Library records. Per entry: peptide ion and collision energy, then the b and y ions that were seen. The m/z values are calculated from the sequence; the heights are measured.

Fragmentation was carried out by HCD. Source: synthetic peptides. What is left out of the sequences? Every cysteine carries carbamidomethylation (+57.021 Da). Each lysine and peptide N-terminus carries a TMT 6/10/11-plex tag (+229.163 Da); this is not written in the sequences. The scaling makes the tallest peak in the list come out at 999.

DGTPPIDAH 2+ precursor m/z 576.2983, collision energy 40
• 156.077:999 [y1]
• 227.114:290 [y2]
• 228.116:20 [y4²⁺]
• 342.141:90 [y3]
• 345.197:160 [b1]
• 402.219:120 [b2]
• 503.266:829 [b3]
• 552.278:30 [y5]
• 600.319:40 [b4]
• 649.330:60 [y6]
• 697.372:20 [b5]
• 810.456:30 [b6]
• 925.483:230 [b7]
• 996.520:30 [b8]

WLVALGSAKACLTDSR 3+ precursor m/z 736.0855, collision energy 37
• 175.119:120 [y1]
• 262.151:999 [y2]
• 377.178:20 [y3]
• 416.250:260 [b1]
• 478.226:20 [y4]
• 529.334:220 [b2]
• 590.321:10 [y8²⁺]
• 591.310:20 [y5]
• 625.840:20 [y9²⁺]
• 628.402:190 [b3]
• 669.356:20 [y10²⁺]
• 692.939:70 [b9²⁺]
• 697.867:60 [y11²⁺]
• 699.439:190 [b4]
• 728.458:50 [b10²⁺]
• 751.340:30 [y6]
• 754.409:40 [y12²⁺]
• 789.927:80 [y13²⁺]
• 808.473:40 [b11²⁺]
• 812.523:70 [b5]
• 822.377:40 [y7]
• 839.461:110 [y14²⁺]
• 865.015:40 [b12²⁺]
• 869.545:40 [b6]
• 896.003:100 [y15²⁺]
• 915.539:30 [b13²⁺]
• 956.577:20 [b7]
• 973.053:290 [b14²⁺]
• 1016.569:40 [b15²⁺]
• 1179.635:10 [y8]
• 1394.726:50 [y11]
• 1507.810:10 [y12]
• 1578.847:20 [y13]
• 1791.000:20 [y15]

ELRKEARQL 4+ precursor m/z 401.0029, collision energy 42
• 132.102:140 [y1]
• 260.160:30 [y2]
• 314.703:90 [b3²⁺]
• 329.223:60 [b4³⁺]
• 359.213:999 [b1]
• 372.238:340 [b5³⁺]
• 377.238:210 [y7³⁺]
• 395.917:210 [b6³⁺]
• 414.933:80 [y8³⁺]
• 416.262:70 [y3]
• 447.950:80 [b7³⁺]
• 472.297:250 [b2]
• 487.299:450 [y4]
• 557.853:40 [b5²⁺]
• 593.371:120 [b6²⁺]
• 616.341:150 [y5]
• 628.398:50 [b3]

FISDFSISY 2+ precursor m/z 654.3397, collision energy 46
• 182.081:300 [y1]
• 269.113:100 [y2]
• 377.239:400 [b1]
• 490.323:200 [b2]
• 577.355:180 [b3]
• 692.382:999 [b4]
• 839.450:120 [b5]
• 926.482:50 [b6]

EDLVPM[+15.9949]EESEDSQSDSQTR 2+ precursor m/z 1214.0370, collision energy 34
• 175.119:50 [y1]
• 276.167:20 [y2]
• 359.213:90 [b1]
• 404.225:10 [y3]
• 474.240:589 [b2]
• 491.257:340 [y4]
• 587.324:589 [b3]
• 606.284:20 [y5]
• 686.392:999 [b4]
• 693.316:30 [y6]
• 783.445:20 [b5]
• 821.375:10 [y7]
• 871.344:20 [y15²⁺]
• 908.407:230 [y8]
• 1023.434:40 [y9]
• 1239.508:40 [y11]
• 1368.551:20 [y12]
• 1741.682:30 [y15]

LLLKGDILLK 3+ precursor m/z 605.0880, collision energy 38
• 343.254:180 [b1]
• 376.276:260 [y1]
• 456.338:110 [b2]
• 463.844:100 [b4²⁺]
• 489.360:180 [y2]
• 492.355:40 [b5²⁺]
• 549.868:999 [b6²⁺]
• 569.422:70 [b3]
• 602.444:160 [y3]
• 606.410:200 [b7²⁺]
• 622.921:100 [y7²⁺]
• 662.952:230 [b8²⁺]
• 679.463:170 [y8²⁺]
• 715.528:300 [y4]
• 719.494:100 [b9²⁺]
• 736.005:240 [y9²⁺]
• 830.555:400 [y5]
• 887.576:90 [y6]
• 1098.729:20 [b6]
• 1211.813:20 [b7]

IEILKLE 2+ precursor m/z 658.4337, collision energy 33
• 343.254:999 [b1]
• 472.297:639 [b2]
• 528.365:899 [b5²⁺]
• 584.907:989 [b6²⁺]
• 618.402:350 [y3]
• 698.465:380 [b4]
• 731.486:390 [y4]
• 844.570:280 [y5]
• 973.613:549 [y6]

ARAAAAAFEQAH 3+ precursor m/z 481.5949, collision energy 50
• 156.077:999 [y1]
• 227.114:60 [y2]
• 229.158:40 [b2²⁺]
• 300.195:20 [b4²⁺]
• 301.207:50 [b1]
• 335.714:70 [b5²⁺]
• 371.232:210 [b6²⁺]
• 406.751:180 [b7²⁺]
• 457.308:30 [b2]
• 480.285:40 [b8²⁺]
• 599.383:20 [b4]
• 670.420:50 [b5]
• 741.457:110 [b6]
• 812.494:90 [b7]
• 959.562:20 [b8]

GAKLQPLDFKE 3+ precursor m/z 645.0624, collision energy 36
• 287.192:20 [b1]
• 358.247:80 [b3²⁺]
• 414.789:180 [b4²⁺]
• 478.818:999 [b5²⁺]
• 489.279:50 [y6²⁺]
• 505.318:90 [y2]
• 527.345:40 [b6²⁺]
• 583.887:110 [b7²⁺]
• 641.400:470 [b8²⁺]
• 652.387:340 [y3]
• 714.934:30 [b9²⁺]
• 767.414:140 [y4]
• 788.479:20 [y9²⁺]
• 823.998:20 [y10²⁺]
• 828.571:30 [b4]
• 880.498:70 [y5]
• 956.629:70 [b5]
• 977.551:270 [y6]
• 1105.609:10 [y7]
• 1281.793:10 [b8]